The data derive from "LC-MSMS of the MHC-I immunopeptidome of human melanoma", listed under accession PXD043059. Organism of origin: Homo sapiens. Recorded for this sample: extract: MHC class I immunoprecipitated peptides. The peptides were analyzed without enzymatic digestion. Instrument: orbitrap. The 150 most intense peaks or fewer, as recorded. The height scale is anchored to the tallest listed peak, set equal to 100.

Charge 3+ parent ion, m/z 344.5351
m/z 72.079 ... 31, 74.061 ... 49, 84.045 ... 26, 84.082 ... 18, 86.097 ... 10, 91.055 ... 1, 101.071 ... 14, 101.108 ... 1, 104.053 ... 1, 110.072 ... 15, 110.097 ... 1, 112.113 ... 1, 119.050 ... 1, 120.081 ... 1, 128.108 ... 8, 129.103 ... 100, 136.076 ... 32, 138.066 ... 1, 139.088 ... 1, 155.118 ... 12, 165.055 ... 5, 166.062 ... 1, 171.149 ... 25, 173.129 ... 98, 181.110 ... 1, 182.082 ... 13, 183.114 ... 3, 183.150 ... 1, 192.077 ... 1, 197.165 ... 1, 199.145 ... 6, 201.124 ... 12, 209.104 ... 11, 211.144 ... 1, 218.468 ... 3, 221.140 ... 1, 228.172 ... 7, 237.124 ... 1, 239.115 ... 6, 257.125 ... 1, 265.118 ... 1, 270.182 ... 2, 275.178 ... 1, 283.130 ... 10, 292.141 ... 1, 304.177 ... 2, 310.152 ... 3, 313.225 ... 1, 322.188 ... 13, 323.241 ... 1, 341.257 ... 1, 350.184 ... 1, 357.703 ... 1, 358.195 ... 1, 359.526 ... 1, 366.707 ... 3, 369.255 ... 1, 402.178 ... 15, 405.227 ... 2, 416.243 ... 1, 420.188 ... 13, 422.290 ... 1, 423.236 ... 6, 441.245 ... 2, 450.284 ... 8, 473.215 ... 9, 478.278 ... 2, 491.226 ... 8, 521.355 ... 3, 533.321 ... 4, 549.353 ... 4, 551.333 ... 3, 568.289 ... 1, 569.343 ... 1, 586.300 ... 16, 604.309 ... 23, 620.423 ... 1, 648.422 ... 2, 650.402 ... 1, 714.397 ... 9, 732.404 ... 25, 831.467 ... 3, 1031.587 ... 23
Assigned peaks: [(173.129, "a2"), (74.061, "a1"), (136.076, "immonium Y"), (72.079, "immonium V"), (732.404, "y6"), (171.149, "internal-VV-28"), (604.309, "y5"), (1031.587, "parent"), (84.082, "immonium K-17"), (586.300, "y5-18"), (110.072, "immonium H"), (402.178, "y3-18"), (182.082, "y1"), (420.188, "y3"), (322.188, "internal-LAH"), (201.124, "b2"), (209.104, "internal-AH"), (283.130, "y2"), (86.097, "immonium L/I"), (473.215, "y4-18"), (714.397, "y6-18"), (450.284, "internal-KLAH"), (491.226, "y4"), (228.172, "internal-VK"), (239.115, "internal-HT"), (423.236, "internal-LAHT"), (199.145, "internal-VV"), (310.152, "internal-AHT"), (183.114, "b2-18"), (831.467, "y7"), (366.707, "y6(2+)"), (416.243, "y7(2+)"), (357.703, "y6-18(2+)"), (358.195, "y6-17(2+)"), (265.118, "y2-18"), (292.141, "internal-AHT-18"), (341.257, "internal-VKL"), (313.225, "internal-KLA"), (101.108, "immonium K"), (181.110, "internal-AH-28")]
Suggested sequence: TVVKLAHTY
ID confidence: 99%
Lower-ranked matches: none found
Modifications: none
Molecular formula: C48H78N12O13
Theoretical neutral mass: 1030.5811 Da
Error: +2.3 ppm
Bonds covered: 7 of 8
Protein match: Centromere protein M (CENPM, Q9NSP4)
Protein positions: 116-124
Protein's organism: Homo sapiens